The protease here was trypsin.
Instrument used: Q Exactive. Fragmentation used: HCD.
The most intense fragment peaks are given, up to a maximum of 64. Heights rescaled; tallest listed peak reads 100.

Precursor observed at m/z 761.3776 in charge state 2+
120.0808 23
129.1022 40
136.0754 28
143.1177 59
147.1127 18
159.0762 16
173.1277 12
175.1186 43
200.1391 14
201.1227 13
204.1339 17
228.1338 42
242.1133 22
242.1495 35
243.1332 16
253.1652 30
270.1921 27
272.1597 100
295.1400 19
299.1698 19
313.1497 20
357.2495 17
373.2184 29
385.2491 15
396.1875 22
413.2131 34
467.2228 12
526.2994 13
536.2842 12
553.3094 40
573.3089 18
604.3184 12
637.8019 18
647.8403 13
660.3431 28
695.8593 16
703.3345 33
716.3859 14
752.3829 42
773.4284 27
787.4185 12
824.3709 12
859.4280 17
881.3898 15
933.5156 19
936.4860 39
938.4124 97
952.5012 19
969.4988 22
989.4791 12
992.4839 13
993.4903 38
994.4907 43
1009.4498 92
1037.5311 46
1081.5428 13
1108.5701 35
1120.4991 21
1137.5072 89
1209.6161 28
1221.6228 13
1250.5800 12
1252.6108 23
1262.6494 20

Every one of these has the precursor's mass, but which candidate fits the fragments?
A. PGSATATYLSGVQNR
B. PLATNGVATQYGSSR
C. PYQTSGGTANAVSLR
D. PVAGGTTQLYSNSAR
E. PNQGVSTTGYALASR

It's A: PGSATATYLSGVQNR. How many b and y ions does each candidate match? 10 for A, 1 for B, 1 for C, 1 for D and 1 for E.

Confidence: 90%
Matched peaks: 175.12: y1, 573.31: y5, 660.34: y6, 773.43: y7, 936.49: y8, 1037.53: y9, 1108.57: y10, 1209.62: y11, 242.11: b3, 313.15: b4, 1262.65: y12-H2O, 295.14: b4-H2O, 396.19: b5-H2O, 467.22: b6-H2O, 752.38: p-H2O 2+, 136.08: imm. Y